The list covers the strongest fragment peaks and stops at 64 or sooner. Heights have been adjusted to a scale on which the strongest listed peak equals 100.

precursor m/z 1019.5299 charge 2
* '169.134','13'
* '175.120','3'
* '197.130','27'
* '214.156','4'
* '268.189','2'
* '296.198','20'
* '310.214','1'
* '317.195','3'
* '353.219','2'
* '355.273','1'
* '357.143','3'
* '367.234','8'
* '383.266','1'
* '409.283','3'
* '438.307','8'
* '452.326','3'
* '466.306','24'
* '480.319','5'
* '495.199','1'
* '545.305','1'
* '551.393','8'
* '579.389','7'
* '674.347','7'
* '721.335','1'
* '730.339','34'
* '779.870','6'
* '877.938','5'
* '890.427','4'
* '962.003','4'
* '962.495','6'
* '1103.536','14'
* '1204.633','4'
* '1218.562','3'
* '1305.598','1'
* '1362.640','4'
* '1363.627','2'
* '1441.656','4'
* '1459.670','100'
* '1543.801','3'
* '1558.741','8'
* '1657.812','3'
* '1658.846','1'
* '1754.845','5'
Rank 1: LGIPVVPGSDGGVTDEVEAAR [0.99]
Modifications: none; Chemical formula: C87H144N24O32; Calculated mass: 2037.0378 Da; Precursor error: +3.6 ppm; Intensity explained: 82%; Cleavages seen: 12 of 20; Taxon: Brucella abortus; Observed mass: 2037.045 Da; Stretches of unproven order: L1-I3, P7-G8, G11-V13, T14-D15, V17-E18
Interpreted peaks:
* '169.134','13' [int PV-CO]
* '175.120','3' [y1]
* '197.130','27' [int PV]
* '214.156','4' [none]
* '268.189','2' [none]
* '296.198','20' [int PVV]
* '310.214','1' [int IPV]
* '317.195','3' [y3]
* '353.219','2' [int VVPG]
* '355.273','1' [none]
* '357.143','3' [int PGSD]
* '367.234','8' [int GIPV]
* '383.266','1' [none]
* '409.283','3' [int IPVV]
* '438.307','8' [none]
* '452.326','3' [a5]
* '466.306','24' [none]
* '480.319','5' [b5]
* '495.199','1' [none]
* '545.305','1' [y5]
* '551.393','8' [a6]
* '579.389','7' [b6]
* '674.347','7' [y6]
* '721.335','1' [y15-H2O 2+]
* '730.339','34' [y15 2+]
* '779.870','6' [y16 2+]
* '877.938','5' [y18 2+]
* '890.427','4' [y8]
* '962.003','4' [none]
* '962.495','6' [none]
* '1103.536','14' [y11]
* '1204.633','4' [none]
* '1218.562','3' [y12]
* '1305.598','1' [y13]
* '1362.640','4' [none]
* '1363.627','2' [none]
* '1441.656','4' [y15-H2O]
* '1459.670','100' [y15]
* '1543.801','3' [none]
* '1558.741','8' [y16]
* '1657.812','3' [y17]
* '1658.846','1' [none]
* '1754.845','5' [y18]

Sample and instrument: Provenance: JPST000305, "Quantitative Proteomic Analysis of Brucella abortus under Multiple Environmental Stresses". Taxon: Brucella abortus. Conditions of this sample: strain: 104-M; material: cells. Enzyme: trypsin. The mass spectrometer was Q Exactive.